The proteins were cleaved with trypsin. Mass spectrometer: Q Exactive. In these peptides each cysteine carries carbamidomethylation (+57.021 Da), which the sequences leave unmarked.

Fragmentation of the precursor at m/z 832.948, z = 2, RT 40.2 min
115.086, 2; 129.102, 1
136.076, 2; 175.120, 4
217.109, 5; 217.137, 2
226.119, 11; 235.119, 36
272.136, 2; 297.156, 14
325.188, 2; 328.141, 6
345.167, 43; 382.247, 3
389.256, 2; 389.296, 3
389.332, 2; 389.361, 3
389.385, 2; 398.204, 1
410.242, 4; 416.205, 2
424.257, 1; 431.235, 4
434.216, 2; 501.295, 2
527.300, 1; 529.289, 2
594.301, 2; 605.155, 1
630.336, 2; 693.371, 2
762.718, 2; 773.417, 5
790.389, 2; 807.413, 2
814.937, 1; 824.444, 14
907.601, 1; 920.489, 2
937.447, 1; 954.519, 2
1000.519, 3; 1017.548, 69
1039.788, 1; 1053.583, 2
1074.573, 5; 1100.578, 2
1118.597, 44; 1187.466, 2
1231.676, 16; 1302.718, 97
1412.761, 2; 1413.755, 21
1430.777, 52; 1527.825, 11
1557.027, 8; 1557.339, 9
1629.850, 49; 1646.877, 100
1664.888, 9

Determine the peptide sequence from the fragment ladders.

With m/z 832.948 and charge 2+, the precursor has a neutral mass of 1663.881 Da.

Here is the y series, read from the C-terminus and starting from water plus a proton (19.018):
y1 175.120: +156.102 = R
y? 431.235: +256.115 = possibly Q + Q
y? 594.301: +163.066 = Y
y? 693.371: +99.070 = V
y? 807.413: +114.042 = N
y? 920.489: +113.076 = L/I
y? 1017.548: +97.059 = P
y? 1118.597: +101.049 = T
y? 1231.676: +113.079 = L/I
y? 1302.718: +71.042 = A
y? 1430.777: +128.059 = Q
y? 1527.825: +97.048 = P
Subtracting the last y ion from MH+: 137.06 = H

From a start of one proton (1.007), the b ions read from the N-terminal end:
b2 235.119: +234.112 = a gap consistent with A + Y, or F + S, or H + P
b4 434.216: +199.097 = a gap consistent with A + Q

These steps get as far as HPQALTPLNVY[gap 256.115]R, leaving the gaps open. Mass does not tell L from I, so L stands for either.

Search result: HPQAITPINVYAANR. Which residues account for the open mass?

256.115: AAN, 256.117 by calculation
Its calculated mass is 1663.879 Da, and the precursor gives 1663.881.

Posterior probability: 0.99
Explained peaks: 136.08 -> imm. Y | 175.12 -> y1 | 217.11 -> b2-18 | 226.12 -> int PQ | 235.12 -> b2 | 272.14 -> y2-17 | 297.16 -> int PQA | 325.19 -> int PIN | 345.17 -> b3-18 | 410.24 -> int PQAI | 416.21 -> b4-18 | 424.26 -> int PINV | 431.24 -> y4 | 434.22 -> b4 | 527.30 -> b10-18(2+) | 529.29 -> b5-18 | 594.30 -> y5 | 630.34 -> b6-18 | 693.37 -> y6 | 790.39 -> y7-17 | 807.41 -> y7 | 920.49 -> y8 | 954.52 -> b9-18 | 1000.52 -> y9-17 | 1017.55 -> y9 | 1053.58 -> b10-18 | 1100.58 -> y10-18 | 1118.60 -> y10 | 1231.68 -> y11 | 1302.72 -> y12 | 1412.76 -> y13-18 | 1413.76 -> y13-17 | 1430.78 -> y13 | 1527.83 -> y14 | 1664.89 -> precursor